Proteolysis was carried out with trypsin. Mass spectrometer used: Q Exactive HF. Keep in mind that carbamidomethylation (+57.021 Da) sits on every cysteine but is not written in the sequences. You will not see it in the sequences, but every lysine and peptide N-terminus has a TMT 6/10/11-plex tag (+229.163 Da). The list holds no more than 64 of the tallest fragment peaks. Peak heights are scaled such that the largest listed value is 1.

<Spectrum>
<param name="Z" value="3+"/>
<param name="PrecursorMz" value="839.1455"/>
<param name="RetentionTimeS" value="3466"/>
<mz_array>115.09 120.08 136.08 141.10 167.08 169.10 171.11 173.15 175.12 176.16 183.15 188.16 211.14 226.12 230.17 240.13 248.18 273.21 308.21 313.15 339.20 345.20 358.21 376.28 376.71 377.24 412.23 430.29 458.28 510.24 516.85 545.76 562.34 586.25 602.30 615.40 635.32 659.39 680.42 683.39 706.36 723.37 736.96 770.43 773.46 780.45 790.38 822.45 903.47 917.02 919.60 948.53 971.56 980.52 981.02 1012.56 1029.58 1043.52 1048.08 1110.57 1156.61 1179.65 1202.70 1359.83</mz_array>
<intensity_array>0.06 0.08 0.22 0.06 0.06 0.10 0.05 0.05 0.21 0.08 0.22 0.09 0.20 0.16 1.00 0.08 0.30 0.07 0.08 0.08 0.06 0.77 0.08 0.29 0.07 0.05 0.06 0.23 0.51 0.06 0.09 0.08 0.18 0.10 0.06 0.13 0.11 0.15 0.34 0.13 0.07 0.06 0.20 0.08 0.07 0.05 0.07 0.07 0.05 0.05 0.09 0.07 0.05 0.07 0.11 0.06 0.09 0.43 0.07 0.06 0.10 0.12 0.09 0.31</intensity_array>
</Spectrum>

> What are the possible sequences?
DLPQSASDIPTELKGEK (0.99)

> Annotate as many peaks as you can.
376.28 → y(1)
562.34 → y(3)
919.60 → y(4)
516.85 → y(5)++
1359.83 → y(8)
680.42 → y(8)++
736.96 → y(9)++
917.02 → y(13)++
1029.58 → y(15)++
345.20 → b(1)
458.28 → b(2)
683.39 → b(4)
770.43 → b(5)
1043.52 → b(8)
1156.61 → b(9)
430.29 → a(2)
183.15 → int LP-CO
211.14 → int LP
226.12 → int PQ
313.15 → int PQS
339.20 → int LPQ
586.25 → int PQSASD
230.17 → whole tag

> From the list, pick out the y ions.
y1, y3, y4, y5, y8, y9, y13 and y15.

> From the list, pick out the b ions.
b1, b2, b4, b5, b8 and b9.

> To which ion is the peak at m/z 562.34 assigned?
At m/z 562.34 the ion is y(3), which denotes the last 3 residues (GEK), charge 1+.

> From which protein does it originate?
DNA topoisomerase 1 (topA, P34185), residues 35 to 51.